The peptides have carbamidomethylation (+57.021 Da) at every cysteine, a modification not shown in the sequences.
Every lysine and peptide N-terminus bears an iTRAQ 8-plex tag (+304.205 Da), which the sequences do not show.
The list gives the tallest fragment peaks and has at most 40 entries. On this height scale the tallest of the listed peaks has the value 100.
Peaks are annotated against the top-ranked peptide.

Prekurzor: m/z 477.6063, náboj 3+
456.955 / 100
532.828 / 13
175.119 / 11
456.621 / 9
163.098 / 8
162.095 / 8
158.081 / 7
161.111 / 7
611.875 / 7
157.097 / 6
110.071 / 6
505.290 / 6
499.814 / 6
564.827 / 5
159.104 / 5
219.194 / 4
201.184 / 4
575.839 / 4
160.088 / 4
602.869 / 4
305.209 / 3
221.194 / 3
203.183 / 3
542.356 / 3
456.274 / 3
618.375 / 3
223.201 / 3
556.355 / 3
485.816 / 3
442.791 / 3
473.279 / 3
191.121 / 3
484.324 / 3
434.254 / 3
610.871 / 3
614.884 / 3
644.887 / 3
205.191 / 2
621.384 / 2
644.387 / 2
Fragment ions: 110.071 imm. H, 175.119 y1, 434.254 b1, 456.274 parent-64(3+), 484.324 y4-64, 505.290 b2, 618.375 b3, 621.384 y5-64
Possible identities:
* EAIQHM(+15.99)IIR | 90%
Mods: oxidation on M6; Calculated monoisotopic mass: 1429.8018 Da; Precursor error: -3.3 ppm; Intensity explained: 13%; Measured neutral mass: 1429.797 Da; Residues whose order the peaks leave open: Q4-I8

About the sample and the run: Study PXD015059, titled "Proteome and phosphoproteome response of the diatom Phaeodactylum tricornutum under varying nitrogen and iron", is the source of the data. Source species: Phaeodactylum tricornutum. Sample conditions: material: cells. The digestion used trypsin. Acquisition instrument: LTQ Orbitrap Velos.